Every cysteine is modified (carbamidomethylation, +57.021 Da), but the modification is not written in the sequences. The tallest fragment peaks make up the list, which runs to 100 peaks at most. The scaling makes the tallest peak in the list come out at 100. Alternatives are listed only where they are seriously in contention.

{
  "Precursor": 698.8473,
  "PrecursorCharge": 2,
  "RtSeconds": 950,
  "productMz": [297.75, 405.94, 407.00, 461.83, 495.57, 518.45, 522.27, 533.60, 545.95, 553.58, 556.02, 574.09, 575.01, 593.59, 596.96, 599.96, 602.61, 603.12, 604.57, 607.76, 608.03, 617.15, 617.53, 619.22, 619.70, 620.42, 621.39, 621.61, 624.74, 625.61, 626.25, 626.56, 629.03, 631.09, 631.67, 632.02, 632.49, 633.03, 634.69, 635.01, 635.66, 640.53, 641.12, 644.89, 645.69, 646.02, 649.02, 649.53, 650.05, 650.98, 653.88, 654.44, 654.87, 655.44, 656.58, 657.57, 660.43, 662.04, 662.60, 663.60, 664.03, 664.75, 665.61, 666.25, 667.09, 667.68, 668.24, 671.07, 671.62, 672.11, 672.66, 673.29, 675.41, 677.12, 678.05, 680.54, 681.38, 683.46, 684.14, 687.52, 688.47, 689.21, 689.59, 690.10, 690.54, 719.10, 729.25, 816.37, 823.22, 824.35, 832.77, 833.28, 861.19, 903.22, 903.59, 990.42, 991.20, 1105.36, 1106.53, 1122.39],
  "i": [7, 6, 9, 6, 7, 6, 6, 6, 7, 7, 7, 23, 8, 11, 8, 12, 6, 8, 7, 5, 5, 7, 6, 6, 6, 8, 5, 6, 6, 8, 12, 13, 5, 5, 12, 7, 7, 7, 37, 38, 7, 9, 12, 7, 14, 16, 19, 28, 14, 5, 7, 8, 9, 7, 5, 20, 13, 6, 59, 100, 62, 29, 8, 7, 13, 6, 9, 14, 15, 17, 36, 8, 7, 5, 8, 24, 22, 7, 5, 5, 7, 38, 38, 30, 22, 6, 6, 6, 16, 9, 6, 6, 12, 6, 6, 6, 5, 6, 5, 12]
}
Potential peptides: {"KYDSSNKPAMQK": 0.90}
Calculated mass: 1395.6816 Da | Mass error: -1.1 ppm | Intensity explained: 13% | Measured neutral mass: 1395.680 Da | Residues whose order the peaks leave open: Y2-D3, N6-K7, P8-M10, Q11-K12
Labelled peaks: b3 at 407.00, y5 at 574.09, y5 isotope at 575.01, y11++ at 635.01, precursor-H2O++ at 689.59, y7 at 816.37, b7 at 823.22, b7 isotope at 824.35, y9 at 990.42, b10 at 1122.39

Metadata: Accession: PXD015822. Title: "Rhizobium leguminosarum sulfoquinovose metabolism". Sample origin: Rhizobium cf. leguminosarum. Conditions of this sample: material: whole cell lysate; treatment: sulfoquinovose. enzyme=trypsin. MS/MS on LTQ Orbitrap Elite, fragmentation by CID. Fragment m/z values are accurate only to about 0.5.